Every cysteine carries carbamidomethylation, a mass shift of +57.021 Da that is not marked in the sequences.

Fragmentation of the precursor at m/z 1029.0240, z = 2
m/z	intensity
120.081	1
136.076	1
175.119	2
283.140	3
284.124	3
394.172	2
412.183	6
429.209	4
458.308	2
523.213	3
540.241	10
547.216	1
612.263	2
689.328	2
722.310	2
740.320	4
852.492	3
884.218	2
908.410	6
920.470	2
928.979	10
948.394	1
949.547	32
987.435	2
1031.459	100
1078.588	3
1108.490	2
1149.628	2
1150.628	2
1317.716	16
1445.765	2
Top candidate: AEPGQQ(+0.98)QPAAEPPPAEGLLR
Conf.: possible
Also possible: AEPGQ(+0.98)QQPAAEPPPAEGLLR (possible)
Organism: Homo sapiens
Peak labels for the first candidate:
y1 175.12
PGQ internal 283.14
EPG internal 284.12
EPGQ internal 412.18
y4 458.31
PGQQ(+0.98)Q internal 540.24
b6 612.26
b7-H2O 722.31
b7 740.32
y8 852.49
b9 908.41
y18-NH3 2+ 920.47
y18 2+ 928.98
y9 949.55
y10 1078.59
b11 1108.49
y11 1149.63
y11 isotope 1150.63
y13 1317.72
y14 1445.77

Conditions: Biological source: Homo sapiens. Sample conditions: strain: SH-SY5Y; material: cells; genotype: tetracycline-inducible TrkA expression, induced; treatment: NGF, unstimulated control (SILAC mix); method: Q Exactive, triple SILAC labelling; extract: whole proteome, fractionated; silac time points: 0, 24, 48 h; fraction: F3. Digestion: trypsin. Precursor fragmentation: HCD.